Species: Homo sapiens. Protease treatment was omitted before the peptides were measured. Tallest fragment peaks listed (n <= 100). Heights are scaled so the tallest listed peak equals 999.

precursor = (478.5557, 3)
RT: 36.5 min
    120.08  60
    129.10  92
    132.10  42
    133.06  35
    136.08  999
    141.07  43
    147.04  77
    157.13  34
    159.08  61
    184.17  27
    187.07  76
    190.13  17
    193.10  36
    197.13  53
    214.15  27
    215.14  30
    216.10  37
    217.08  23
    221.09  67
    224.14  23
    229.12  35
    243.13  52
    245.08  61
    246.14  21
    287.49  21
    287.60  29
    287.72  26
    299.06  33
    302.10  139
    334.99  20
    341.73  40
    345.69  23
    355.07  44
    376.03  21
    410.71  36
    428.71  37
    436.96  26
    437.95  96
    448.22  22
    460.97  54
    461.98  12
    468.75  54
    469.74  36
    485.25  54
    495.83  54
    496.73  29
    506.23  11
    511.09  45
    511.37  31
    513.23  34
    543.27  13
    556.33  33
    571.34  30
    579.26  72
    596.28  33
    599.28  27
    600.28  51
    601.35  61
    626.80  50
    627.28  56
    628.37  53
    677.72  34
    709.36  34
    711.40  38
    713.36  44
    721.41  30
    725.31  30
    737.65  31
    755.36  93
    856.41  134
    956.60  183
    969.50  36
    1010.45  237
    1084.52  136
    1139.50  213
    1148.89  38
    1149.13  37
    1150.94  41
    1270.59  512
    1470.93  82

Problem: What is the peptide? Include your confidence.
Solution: YGEDLTKNHDEL
Match confidence: confident, 99%
Other candidates: none close

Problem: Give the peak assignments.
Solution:
132.10: y1
513.23: y4
755.36: y6
856.41: y7
428.71: y7²⁺
969.50: y8
485.25: y8²⁺
1084.52: y9
1270.59: y11
221.09: b2
243.13: y2-H2O
626.80: y11-H2O²⁺
193.10: a2
159.08: int(GE-CO)
187.07: int(GE)
197.13: int(LT-H2O)
215.14: int(LT)
217.08: int(ED-CO)
229.12: int(DL)
245.08: int(ED)
302.10: int(GED)
136.08: imm(Y)

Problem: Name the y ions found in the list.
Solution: y1, y4, y6, y7, y8, y9 and y11.

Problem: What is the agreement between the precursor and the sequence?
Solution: Since the calculated m/z is 478.5563, the error works out to -1.2 ppm.

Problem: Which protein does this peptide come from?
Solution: Reticulocalbin-1 (RCN1, Q15293), residues 320 to 331.